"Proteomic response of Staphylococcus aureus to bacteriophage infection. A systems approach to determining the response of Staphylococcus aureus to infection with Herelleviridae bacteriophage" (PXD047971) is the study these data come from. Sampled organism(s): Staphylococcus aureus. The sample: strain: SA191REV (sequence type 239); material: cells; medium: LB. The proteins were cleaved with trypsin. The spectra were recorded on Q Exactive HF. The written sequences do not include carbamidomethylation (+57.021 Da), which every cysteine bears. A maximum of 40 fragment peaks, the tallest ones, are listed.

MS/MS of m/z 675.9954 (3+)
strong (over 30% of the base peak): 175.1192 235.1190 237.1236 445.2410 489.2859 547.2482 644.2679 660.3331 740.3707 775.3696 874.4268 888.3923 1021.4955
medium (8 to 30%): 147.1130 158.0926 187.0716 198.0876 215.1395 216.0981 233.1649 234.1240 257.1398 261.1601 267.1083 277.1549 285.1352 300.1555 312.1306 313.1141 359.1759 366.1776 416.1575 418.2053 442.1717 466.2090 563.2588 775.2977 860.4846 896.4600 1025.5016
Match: VEHYDMIIEGVGTHPNSK - 99%
Elemental formula: C88H136N24O29S
Calculated monoisotopic mass: 2024.9626 Da
Precursor mass error: +0.9 ppm
Explained intensity: 23%
Backbone bonds with an ion: 8 of 17
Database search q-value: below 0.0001
Protein match: Coenzyme A disulfide reductase (cdr, Q99VC0)
Protein positions: 227-244
Protein's organism: Staphylococcus aureus
Interpreted peaks:
y1	147.1130
internal IEG	300.1555
b3	366.1776
internal HYD	416.1575
y4	445.2410
b5	644.2679
y7	740.3707
b7	888.3923
y9	896.4600
y10	1025.5016
Further peaks fit a co-eluting peptide: GGTNFVDIENER [z=2] - y1 175.1192, b3 216.0981, y3 418.2053, y4 547.2482, y5 660.3331, y7 874.4268, y8 1021.4955